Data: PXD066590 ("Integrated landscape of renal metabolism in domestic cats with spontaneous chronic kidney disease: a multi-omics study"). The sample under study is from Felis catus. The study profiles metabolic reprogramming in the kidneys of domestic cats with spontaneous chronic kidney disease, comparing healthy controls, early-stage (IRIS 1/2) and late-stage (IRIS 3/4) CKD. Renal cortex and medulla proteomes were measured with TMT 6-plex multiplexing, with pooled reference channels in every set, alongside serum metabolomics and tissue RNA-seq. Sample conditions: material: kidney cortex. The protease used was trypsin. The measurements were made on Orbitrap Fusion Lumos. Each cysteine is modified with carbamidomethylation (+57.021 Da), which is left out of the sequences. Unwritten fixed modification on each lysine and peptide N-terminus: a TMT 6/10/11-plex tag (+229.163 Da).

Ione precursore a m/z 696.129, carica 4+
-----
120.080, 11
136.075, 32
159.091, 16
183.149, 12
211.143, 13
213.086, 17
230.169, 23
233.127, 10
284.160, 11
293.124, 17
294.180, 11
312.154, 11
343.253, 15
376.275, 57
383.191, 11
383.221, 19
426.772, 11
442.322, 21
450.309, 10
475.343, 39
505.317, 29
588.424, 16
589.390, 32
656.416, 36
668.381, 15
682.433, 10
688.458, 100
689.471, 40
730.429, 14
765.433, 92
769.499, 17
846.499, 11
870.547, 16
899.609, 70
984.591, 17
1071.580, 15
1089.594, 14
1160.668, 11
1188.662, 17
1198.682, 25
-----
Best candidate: LVVDLTNVDPDVAYSSVPYEK
Certainty: confident, 99%
Mods: only the fixed ones
Backbone bonds with an ion: 11 of 20
Protein match: Leukotriene A(4) hydrolase (LTA4H, A0ABI7XWI5)
Assignments:
-----
120.080, 11 = unassigned
136.075, 32 = imm. Y
159.091, 16 = unassigned
183.149, 12 = unassigned
211.143, 13 = unassigned
213.086, 17 = int. DP
230.169, 23 = whole tag
233.127, 10 = unassigned
284.160, 11 = int. SVP
293.124, 17 = unassigned
294.180, 11 = unassigned
312.154, 11 = int. VDP
343.253, 15 = b1
376.275, 57 = y1
383.191, 11 = int. PDVA
383.221, 19 = y4^2
426.772, 11 = unassigned
442.322, 21 = b2
450.309, 10 = unassigned
475.343, 39 = unassigned
505.317, 29 = y2
588.424, 16 = unassigned
589.390, 32 = unassigned
656.416, 36 = b4
668.381, 15 = y3
682.433, 10 = unassigned
688.458, 100 = unassigned
689.471, 40 = unassigned
730.429, 14 = unassigned
765.433, 92 = y4
769.499, 17 = b5
846.499, 11 = unassigned
870.547, 16 = b6
899.609, 70 = unassigned
984.591, 17 = b7
1071.580, 15 = unassigned
1089.594, 14 = unassigned
1160.668, 11 = unassigned
1188.662, 17 = unassigned
1198.682, 25 = b9
-----